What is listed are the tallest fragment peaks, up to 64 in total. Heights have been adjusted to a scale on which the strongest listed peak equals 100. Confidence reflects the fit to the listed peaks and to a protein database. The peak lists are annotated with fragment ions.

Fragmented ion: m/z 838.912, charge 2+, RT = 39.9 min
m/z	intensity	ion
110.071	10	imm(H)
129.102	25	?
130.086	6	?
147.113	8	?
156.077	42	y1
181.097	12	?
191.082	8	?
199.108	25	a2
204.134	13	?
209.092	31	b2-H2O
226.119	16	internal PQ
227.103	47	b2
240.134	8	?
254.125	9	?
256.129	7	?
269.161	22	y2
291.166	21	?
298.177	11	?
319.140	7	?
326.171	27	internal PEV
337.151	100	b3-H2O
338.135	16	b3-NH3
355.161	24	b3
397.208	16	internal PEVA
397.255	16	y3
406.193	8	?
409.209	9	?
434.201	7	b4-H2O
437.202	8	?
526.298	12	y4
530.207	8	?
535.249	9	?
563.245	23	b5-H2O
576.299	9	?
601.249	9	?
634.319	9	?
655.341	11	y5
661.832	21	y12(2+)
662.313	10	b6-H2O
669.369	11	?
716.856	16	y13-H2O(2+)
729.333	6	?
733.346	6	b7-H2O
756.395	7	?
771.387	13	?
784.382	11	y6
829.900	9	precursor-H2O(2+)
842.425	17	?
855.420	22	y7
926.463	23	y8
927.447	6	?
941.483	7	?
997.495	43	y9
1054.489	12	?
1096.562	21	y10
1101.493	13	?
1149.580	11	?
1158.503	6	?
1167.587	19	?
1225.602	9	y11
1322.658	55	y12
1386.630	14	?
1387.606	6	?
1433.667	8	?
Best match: EPQPEVAAAEEEKLH
Chance of being right: 0.99
Mods: none; Elemental formula: C72H113N19O27; Cleavages seen: 13 of 14; Protein match: Monocarboxylate transporter 4 (SLC16A3, O15427); Precursor neutral mass: 1675.809 Da

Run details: The specimen is from Homo sapiens. Conditions of this sample: clinical group: histologically normal; time: adult; material: retina; extract: basic reversed-phase peptide fractionation; method: basic reversed-phase fractionation, LTQ Orbitrap Elite; fraction: 09. Fragmentation was done with HCD.